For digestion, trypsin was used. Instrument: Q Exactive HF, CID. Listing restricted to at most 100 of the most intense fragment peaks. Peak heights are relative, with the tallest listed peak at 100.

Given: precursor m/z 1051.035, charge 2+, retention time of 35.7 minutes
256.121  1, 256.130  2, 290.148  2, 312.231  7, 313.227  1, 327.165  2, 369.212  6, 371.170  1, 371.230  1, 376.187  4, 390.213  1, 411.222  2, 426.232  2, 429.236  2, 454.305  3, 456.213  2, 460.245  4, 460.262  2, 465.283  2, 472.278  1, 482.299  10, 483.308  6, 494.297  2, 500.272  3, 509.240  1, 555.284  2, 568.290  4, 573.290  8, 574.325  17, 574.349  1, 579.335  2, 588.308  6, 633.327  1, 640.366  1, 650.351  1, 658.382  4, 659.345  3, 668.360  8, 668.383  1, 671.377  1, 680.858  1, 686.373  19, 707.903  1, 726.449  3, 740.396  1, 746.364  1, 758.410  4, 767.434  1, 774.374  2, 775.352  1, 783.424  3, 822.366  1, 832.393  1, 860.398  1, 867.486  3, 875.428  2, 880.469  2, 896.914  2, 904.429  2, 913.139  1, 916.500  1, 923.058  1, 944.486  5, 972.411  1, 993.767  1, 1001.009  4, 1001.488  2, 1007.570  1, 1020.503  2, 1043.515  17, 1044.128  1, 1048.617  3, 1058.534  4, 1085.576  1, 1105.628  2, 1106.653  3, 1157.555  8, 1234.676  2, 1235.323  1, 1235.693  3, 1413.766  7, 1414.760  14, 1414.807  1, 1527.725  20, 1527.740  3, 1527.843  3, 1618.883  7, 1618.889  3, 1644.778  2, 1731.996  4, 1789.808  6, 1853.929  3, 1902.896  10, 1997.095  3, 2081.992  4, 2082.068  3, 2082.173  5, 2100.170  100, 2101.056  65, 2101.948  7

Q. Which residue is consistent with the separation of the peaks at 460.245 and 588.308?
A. Delta = 128.063; match: glutamine (Q) (residue mass 128.059).

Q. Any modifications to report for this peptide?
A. No, there is none to report.

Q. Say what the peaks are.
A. 290.148 -> y2 | 460.245 -> y4 | 588.308 -> y5 | 659.345 -> y6 | 774.374 -> y7 | 875.428 -> y8 | 1043.515 -> y10 | 1157.555 -> y11 | 1527.725 -> y14 | 1789.808 -> y16 | 1902.896 -> y17 | 1001.488 -> y18++ | 312.231 -> b3 | 574.325 -> b5 | 671.377 -> b6 | 758.410 -> b7 | 944.486 -> b8 | 1058.534 -> b9 | 740.396 -> b7-H2O | 916.500 -> a8 | 371.170 -> internal-PSW | 376.187 -> internal-IFD

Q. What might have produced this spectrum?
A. VVIFDPSWNPATDAQAVDR
Estimated confidence: confident
Alternative assignments: nothing close

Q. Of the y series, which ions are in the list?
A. y2, y4, y5, y6, y7, y8, y10, y11, y14, y16, y17 and y18.

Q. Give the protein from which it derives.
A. DNA excision repair protein ERCC-6-like (Ercc6l, Q8BHK9), residues 554 to 572.

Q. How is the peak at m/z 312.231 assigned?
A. m/z 312.231 = b3; the first 3 residues (VVI), charge 1+.

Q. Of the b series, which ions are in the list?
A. b3, b5, b6, b7, b8 and b9.